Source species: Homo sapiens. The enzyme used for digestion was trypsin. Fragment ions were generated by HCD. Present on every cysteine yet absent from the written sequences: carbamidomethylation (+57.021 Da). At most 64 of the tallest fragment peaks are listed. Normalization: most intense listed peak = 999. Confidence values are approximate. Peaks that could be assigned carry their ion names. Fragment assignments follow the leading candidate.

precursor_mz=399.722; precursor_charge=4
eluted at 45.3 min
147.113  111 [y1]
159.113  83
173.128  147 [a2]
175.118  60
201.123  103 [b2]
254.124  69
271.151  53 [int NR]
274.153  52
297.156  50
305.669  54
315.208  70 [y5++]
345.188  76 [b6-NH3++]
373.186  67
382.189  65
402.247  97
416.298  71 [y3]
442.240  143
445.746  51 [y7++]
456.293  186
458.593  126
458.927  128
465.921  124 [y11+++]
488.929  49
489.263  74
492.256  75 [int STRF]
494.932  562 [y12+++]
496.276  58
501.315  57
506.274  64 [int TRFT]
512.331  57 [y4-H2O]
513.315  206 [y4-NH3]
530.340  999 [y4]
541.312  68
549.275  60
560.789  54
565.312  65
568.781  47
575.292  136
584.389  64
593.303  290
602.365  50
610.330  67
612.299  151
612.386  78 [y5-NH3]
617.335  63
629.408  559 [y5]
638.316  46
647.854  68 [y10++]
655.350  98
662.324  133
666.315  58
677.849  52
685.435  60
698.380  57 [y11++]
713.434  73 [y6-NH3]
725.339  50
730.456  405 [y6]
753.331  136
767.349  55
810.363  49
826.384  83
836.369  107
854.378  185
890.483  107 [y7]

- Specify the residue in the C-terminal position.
  Lysine (K).

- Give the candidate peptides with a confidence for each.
  LSTRFTCTVNRIK 0.99

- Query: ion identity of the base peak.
  You are looking at y4 at m/z 530.340, which corresponds to the last 4 residues (NRIK), charge 1+.

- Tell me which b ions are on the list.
  b2.